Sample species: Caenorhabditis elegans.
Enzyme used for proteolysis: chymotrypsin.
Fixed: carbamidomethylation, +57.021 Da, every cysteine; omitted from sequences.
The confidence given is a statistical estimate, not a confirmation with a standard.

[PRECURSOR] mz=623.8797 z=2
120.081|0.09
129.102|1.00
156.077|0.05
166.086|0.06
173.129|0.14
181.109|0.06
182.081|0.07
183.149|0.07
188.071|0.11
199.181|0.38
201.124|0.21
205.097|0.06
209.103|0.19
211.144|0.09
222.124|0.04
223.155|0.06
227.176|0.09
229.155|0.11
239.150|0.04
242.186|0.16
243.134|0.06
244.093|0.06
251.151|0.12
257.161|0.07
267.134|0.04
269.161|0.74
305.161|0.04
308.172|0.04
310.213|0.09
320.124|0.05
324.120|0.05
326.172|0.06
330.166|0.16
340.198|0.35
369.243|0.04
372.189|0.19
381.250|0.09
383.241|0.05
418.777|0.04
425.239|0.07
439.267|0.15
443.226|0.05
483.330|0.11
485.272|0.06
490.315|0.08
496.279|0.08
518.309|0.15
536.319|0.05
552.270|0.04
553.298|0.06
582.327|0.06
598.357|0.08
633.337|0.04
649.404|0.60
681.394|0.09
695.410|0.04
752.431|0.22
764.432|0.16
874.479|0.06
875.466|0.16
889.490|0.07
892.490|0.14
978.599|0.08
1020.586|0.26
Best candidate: LLKQDPLVAHL
Match confidence: 99%
Calculated mass: 1245.7445 Da | Matched intensity: 59% | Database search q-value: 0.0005 | From protein: Malate dehydrogenase, mitochondrial (mdh-2, O02640) | Position in protein: 47-57 | Taxon: Caenorhabditis elegans | Measured neutral mass: 1245.745 Da | Residues the ladder does not order: H10-L11
What each peak is: 269.161 y2, 649.404 y6, 199.181 a2, 340.198 y3, 1020.586 y9, 372.189 int KQD, 209.103 int AH, 764.432 y7, 242.186 int LK, 875.466 y8-NH3, 439.267 y4, 518.309 int PLVAH, 892.490 y8, 251.151 y2-H2O, 483.330 b4, 211.144 int PL, 310.213 int PLV, 227.176 b2, 381.250 int PLVA, 598.357 b5, 978.599 b9, 257.161 int KQ, 425.239 int DPLV, 183.149 int PL-CO, 326.172 int DPL, 485.272 int LKQD, 244.093 int QD, 874.479 y8-H2O, 181.109 int AH-CO, 695.410 b6, 308.172 int VAH